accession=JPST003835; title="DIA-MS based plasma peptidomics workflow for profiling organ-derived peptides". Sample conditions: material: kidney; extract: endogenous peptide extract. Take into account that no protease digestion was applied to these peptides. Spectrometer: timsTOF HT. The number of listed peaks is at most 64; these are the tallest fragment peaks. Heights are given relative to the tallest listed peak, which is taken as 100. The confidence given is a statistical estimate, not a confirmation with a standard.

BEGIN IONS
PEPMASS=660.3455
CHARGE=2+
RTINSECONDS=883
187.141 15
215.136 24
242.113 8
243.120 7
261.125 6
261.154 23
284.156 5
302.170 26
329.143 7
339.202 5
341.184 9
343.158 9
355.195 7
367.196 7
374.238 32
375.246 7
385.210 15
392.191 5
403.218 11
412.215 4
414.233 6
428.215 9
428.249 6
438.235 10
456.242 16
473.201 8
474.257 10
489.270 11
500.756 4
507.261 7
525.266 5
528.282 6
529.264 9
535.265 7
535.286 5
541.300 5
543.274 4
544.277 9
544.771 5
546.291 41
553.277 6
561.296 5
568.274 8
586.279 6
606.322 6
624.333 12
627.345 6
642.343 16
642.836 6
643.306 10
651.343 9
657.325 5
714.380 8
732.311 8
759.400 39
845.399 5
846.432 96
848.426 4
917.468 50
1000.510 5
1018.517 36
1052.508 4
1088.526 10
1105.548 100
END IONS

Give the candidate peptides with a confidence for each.
1. TLSTASVNGDLKN (prob. 99%)

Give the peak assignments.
[(1105.548, "y11"), (846.432, "y8"), (917.468, "y9"), (546.291, "y5"), (759.400, "y7"), (1018.517, "y10"), (374.238, "y3"), (302.170, "b3"), (215.136, "b2"), (261.154, "y2"), (456.242, "b5-H2O"), (642.343, "b7-H2O"), (187.141, "a2"), (385.210, "b4-H2O"), (489.270, "y4"), (403.218, "b4"), (474.257, "b5"), (1088.526, "y11-NH3"), (643.306, "y6-NH3"), (544.277, "y11-H2O++"), (651.343, "precursor-H2O++"), (529.264, "y5-NH3"), (553.277, "y11++"), (528.282, "y5-H2O"), (414.233, "internal-GDLK"), (1000.510, "y10-H2O"), (561.296, "b6"), (284.156, "b3-H2O"), (544.771, "y11-NH3++"), (543.274, "b6-H2O"), (500.756, "y10-H2O++")]

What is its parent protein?
Sodium-dependent neutral amino acid transporter B(0)AT1 (Slc6a19, Q9D687), residues 622 to 634.